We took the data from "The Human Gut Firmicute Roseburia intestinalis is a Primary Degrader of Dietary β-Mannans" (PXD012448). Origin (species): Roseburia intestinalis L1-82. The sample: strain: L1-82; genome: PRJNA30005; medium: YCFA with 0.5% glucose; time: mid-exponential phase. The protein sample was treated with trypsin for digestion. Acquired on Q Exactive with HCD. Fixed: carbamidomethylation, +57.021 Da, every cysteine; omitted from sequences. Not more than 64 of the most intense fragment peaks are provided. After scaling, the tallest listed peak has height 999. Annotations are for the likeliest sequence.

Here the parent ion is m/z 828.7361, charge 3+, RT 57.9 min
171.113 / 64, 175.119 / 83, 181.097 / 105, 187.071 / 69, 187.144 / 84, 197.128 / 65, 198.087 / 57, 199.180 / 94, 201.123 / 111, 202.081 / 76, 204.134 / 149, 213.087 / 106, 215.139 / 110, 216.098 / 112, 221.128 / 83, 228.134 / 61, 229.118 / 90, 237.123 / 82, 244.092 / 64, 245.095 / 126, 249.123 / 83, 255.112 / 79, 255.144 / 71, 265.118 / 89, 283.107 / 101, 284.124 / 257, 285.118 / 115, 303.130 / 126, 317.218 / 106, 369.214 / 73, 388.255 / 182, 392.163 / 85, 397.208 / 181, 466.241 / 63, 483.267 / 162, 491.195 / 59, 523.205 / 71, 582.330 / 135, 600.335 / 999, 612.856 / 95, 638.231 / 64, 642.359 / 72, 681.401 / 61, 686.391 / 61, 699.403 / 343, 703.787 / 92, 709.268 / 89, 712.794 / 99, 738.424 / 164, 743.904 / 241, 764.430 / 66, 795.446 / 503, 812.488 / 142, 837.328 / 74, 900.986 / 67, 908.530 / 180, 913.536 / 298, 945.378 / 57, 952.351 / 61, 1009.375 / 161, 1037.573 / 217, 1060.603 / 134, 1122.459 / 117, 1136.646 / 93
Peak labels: 204.13 is y2 | 317.22 is y3 | 388.26 is y4 | 600.34 is y6 | 699.40 is y7 | 812.49 is y8 | 913.54 is y9 | 1060.60 is y10 | 245.10 is b2 | 392.16 is b3 | 523.21 is b4 | 638.23 is b5 | 709.27 is b6 | 837.33 is b7 | 952.35 is b8 | 1009.38 is b9 | 1122.46 is b10 | 582.33 is y6-18 | 181.10 is b2-64 | 945.38 is b9-64 | 171.11 is GI internal | 187.07 is DA internal | 187.14 is TI-28 internal | 197.13 is VP internal | 198.09 is NT-18 internal | 201.12 is IS internal | 202.08 is SN internal | 213.09 is PD internal | 215.14 is TI internal | 216.10 is NT internal | 221.13 is TF-28 internal | 244.09 is QD internal | 249.12 is TF internal | 284.12 is PDA internal | 285.12 is SNT-18 internal | 303.13 is SNT internal | 397.21 is PDAL internal | 491.20 is PFMD internal
Match: M(ox)PFMDAQDGISNTFTIVPDALGK 99%
Cleavages seen: 17 of 22
Protein: Formate acetyltransferase (pflB, C7G8N9)
Position in protein: 663-685
Taxon: Roseburia intestinalis
Observed mass: 2483.186 Da
Order taken from the database: M1-P2, S11-T13, P18-D19, G22-K23